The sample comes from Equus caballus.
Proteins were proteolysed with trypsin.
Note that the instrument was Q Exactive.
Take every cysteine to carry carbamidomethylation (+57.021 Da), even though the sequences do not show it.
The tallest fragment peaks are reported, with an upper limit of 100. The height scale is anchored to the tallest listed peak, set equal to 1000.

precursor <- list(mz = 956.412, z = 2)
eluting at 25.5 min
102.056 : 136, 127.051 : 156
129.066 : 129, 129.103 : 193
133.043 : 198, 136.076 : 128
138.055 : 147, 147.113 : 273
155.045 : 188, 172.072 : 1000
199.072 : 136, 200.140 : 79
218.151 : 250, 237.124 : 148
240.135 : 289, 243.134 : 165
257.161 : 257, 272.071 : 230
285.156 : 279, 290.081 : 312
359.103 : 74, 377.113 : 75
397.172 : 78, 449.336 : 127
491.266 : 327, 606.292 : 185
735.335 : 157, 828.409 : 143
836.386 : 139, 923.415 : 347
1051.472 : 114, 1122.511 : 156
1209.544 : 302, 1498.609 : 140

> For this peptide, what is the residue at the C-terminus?
Residue: lysine (K).

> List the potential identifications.
GNIECESAQSTEDCIAK
Confidence: 0.99

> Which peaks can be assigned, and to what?
102.056 [immonium E], 129.103 [y1-H2O], 133.043 [immonium C(cam)], 147.113 [y1], 155.045 [b2-NH3], 172.072 [b2], 200.140 [y2-H2O], 218.151 [y2], 243.134 [int(IE)], 257.161 [a3], 272.071 [int(EC-H2O)], 285.156 [b3], 290.081 [int(EC)], 359.103 [int(CES-H2O)], 377.113 [int(CES)], 397.172 [b4-NH3], 491.266 [y4], 606.292 [y5], 735.335 [y6], 836.386 [y7], 923.415 [y8], 1051.472 [y9], 1122.511 [y10], 1209.544 [y11], 1498.609 [y13]

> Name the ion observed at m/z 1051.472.
m/z 1051.472 is labelled y9, which refers to the last 9 residues (QSTEDCIAK), charge 1+.

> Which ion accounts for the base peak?
At m/z 172.072: b2, corresponding to the first 2 residues (GN), charge 1+.